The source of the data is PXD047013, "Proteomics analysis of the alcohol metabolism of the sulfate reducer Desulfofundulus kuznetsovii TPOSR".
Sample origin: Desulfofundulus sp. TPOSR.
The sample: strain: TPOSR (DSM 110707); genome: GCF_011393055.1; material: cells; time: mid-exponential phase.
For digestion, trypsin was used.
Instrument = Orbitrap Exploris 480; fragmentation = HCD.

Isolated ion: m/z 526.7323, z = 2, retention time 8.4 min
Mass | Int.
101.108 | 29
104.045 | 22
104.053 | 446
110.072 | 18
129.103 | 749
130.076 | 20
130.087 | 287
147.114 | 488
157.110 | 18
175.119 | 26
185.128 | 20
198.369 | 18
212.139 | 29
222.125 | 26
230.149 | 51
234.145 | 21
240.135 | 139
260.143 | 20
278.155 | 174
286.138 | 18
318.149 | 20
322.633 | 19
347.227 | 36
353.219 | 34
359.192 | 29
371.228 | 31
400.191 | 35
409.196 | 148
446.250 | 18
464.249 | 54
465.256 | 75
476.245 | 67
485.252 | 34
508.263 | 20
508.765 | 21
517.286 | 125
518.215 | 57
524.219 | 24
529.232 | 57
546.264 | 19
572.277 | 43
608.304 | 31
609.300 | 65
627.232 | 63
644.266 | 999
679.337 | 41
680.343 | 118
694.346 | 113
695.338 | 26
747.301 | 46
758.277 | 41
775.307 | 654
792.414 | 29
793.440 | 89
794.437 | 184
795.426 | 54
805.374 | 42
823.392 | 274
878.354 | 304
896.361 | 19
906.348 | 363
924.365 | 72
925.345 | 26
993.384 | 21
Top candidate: RNEEDMMK [99%]
Modifications: none; Elemental formula: C40H69N13O16S2; Precursor mass error: +7.0 ppm; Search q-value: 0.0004; Protein: DNA-directed RNA polymerase subunit alpha (rpoA, A0A1M6GAI9); Measured neutral mass: 1051.450 Da; Specificity: one end was not made by the enzyme
Annotated peaks: imm K at 101.108 | imm M at 104.053 | y1-H2O at 129.103 | y1-NH3 at 130.087 | y1 at 147.114 | y2-H2O at 260.143 | y2 at 278.155 | b5++ at 322.633 | b3 at 400.191 | y3 at 409.196 | precursor-NH3++ at 518.215 | y4 at 524.219 | b5 at 644.266 | b6-NH3 at 758.277 | b6 at 775.307 | a7 at 878.354 | y7 at 896.361 | b7 at 906.348